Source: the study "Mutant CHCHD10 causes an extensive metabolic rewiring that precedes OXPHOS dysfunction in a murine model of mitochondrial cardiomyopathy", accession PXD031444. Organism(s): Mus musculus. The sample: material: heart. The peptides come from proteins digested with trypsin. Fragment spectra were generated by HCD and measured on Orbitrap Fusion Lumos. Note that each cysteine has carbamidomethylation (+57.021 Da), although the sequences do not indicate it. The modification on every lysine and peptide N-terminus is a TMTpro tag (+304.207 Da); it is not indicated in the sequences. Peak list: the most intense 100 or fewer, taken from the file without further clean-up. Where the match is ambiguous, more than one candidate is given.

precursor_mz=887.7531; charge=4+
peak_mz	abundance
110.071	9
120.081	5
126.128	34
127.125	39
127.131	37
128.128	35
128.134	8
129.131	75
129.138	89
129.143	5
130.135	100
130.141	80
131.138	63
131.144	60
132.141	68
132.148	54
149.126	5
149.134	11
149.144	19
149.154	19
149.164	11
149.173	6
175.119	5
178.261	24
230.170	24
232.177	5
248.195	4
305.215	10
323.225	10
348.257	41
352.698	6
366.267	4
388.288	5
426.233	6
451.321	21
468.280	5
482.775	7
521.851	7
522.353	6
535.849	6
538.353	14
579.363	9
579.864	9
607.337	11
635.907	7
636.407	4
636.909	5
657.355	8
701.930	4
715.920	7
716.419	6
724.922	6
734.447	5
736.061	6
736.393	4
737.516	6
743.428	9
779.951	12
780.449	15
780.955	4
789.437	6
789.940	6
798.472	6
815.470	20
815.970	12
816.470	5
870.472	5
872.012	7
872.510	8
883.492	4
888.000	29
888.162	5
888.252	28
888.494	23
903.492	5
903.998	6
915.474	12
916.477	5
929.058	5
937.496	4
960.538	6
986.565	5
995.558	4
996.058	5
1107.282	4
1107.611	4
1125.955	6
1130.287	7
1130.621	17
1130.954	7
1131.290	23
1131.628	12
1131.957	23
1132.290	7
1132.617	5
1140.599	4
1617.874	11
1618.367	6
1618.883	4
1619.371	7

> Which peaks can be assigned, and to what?
451.321 -> y(1) | 743.428 -> y(3) | 915.474 -> y(5) | 724.922 -> y(7)(2+) | 789.437 -> y(8)(2+) | 903.492 -> y(10)(2+) | 995.558 -> y(12)(2+) | 737.516 -> b(1) | 535.849 -> b(4)(2+) | 579.363 -> b(5)(2+) | 635.907 -> b(6)(2+) | 715.920 -> b(7)(2+) | 779.951 -> b(8)(2+) | 815.470 -> b(9)(2+) | 872.012 -> b(10)(2+) | 305.215 -> tag ion | 126.128 -> tag reporter | 127.125 -> tag reporter | 127.131 -> tag reporter | 128.128 -> tag reporter | 128.134 -> tag reporter | 129.131 -> tag reporter | 129.138 -> tag reporter | 129.143 -> tag reporter | 130.135 -> tag reporter | 130.141 -> tag reporter | 131.138 -> tag reporter | 131.144 -> tag reporter | 132.141 -> tag reporter | 132.148 -> tag reporter | 579.864 -> b(5)(2+) M+1 | 636.407 -> b(6)(2+) M+1 | 636.909 -> b(6)(2+) M+2 | 716.419 -> b(7)(2+) M+1 | 780.449 -> b(8)(2+) M+1 | 780.955 -> b(8)(2+) M+2 | 789.940 -> y(8)(2+) M+1 | 815.970 -> b(9)(2+) M+1 | 816.470 -> b(9)(2+) M+2 | 872.510 -> b(10)(2+) M+1 | 903.998 -> y(10)(2+) M+1 | 916.477 -> y(5) M+1 | 996.058 -> y(12)(2+) M+1

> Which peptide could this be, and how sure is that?
- KYGISLCQAILDETKGDYEK - 99%

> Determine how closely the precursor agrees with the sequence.
The calculated value is m/z 887.7510, and the resulting error is +2.3 ppm.

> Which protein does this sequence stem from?
Annexin A1 (Anxa1, P10107), residues 318 to 337.